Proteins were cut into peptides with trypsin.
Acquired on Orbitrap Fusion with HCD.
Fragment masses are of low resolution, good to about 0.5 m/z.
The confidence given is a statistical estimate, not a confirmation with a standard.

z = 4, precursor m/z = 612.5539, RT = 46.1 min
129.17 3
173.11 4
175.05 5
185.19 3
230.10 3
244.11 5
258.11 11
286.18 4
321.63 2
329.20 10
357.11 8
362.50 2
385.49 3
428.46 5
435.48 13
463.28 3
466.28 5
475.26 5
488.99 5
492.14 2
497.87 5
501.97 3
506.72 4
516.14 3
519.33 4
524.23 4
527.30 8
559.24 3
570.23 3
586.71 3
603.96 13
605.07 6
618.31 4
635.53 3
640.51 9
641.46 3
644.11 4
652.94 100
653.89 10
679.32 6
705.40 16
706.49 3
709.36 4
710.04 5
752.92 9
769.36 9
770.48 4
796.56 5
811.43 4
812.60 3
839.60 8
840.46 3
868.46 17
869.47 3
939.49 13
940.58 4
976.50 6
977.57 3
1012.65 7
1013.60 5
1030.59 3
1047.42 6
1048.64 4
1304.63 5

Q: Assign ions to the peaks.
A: 652.94 (y12^2+); 640.51 (b6); 769.36 (b7); 752.92 (y14^2+); 527.30 (b5); 1012.65 (b10-H2O); 679.32 (y7); 976.50 (y9); 1047.42 (y10); 428.46 (b4); 1304.63 (y12); 175.05 (y1); 709.36 (y13^2+); 770.48 (b7 13C); 641.46 (b6 13C); 977.57 (y9 13C)

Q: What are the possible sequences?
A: IRTGVLESSSIPC(cam)AHC(cam)GGSGFVR, firm

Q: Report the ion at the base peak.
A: For m/z 652.94, the assignment is y12^2+: the last 12 residues (PCAHCGGSGFVR), charge 2+.

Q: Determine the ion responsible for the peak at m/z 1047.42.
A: At m/z 1047.42 the ion is y10, which denotes the last 10 residues (AHCGGSGFVR), charge 1+.